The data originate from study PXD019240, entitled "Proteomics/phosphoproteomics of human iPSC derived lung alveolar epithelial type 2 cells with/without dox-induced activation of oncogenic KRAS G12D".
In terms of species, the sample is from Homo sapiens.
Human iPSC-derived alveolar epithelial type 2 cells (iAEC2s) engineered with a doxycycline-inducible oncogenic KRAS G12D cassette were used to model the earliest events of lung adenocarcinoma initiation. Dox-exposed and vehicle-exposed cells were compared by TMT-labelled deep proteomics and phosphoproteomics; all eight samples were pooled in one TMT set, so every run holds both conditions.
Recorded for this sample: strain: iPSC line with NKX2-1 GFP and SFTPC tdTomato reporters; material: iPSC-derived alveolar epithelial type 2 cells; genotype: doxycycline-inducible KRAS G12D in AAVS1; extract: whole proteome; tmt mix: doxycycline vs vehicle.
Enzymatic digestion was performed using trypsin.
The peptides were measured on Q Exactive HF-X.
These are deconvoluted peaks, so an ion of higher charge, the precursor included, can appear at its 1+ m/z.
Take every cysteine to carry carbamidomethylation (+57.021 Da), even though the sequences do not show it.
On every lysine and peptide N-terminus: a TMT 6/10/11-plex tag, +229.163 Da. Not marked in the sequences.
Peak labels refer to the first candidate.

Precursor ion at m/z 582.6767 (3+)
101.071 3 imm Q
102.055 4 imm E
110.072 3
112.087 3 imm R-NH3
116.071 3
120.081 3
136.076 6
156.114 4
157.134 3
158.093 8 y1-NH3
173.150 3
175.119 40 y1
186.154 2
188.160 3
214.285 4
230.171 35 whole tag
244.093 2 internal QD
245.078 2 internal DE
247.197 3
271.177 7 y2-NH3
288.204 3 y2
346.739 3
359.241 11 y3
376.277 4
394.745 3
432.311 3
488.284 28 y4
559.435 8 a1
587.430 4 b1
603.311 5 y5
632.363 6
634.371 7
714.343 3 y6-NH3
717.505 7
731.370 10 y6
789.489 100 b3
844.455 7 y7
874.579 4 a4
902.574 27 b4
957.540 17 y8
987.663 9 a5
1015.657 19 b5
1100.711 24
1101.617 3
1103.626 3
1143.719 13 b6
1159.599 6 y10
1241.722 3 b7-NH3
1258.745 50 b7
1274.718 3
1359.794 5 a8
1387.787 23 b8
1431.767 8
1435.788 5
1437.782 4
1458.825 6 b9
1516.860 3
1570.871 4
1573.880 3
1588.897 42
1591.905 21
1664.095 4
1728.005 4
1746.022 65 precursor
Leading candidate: KSDLIQDEALR
Confidence: very high
Runners-up: none
Elemental formula: C70[13C]8H134N18[15N]2O24; Calculated monoisotopic mass: 1745.0089 Da; Share of listed intensity explained: 73%; Bonds covered: 9 of 10; Organism: Homo sapiens; Residues whose order the peaks leave open: S2-D3